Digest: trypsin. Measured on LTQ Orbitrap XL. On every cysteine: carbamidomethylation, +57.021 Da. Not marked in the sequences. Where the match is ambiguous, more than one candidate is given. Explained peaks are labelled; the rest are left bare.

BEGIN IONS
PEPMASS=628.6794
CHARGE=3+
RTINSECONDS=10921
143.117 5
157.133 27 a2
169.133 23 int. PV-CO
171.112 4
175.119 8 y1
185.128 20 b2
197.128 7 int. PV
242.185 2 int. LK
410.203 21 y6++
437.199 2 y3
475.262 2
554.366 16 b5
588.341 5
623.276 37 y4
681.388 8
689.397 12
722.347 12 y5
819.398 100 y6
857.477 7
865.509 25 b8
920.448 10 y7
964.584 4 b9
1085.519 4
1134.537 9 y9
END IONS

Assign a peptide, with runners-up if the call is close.
ALLKQPVDVTPVWMMR [99%]

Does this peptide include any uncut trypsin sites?
Count: 1. Location: after K4.

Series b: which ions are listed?
b2, b5, b8 and b9.

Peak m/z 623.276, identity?
m/z 623.276: y4, the last 4 residues (WMMR), charge 1+.

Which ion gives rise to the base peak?
m/z 819.398 corresponds to y6, i.e. the last 6 residues (PVWMMR), charge 1+.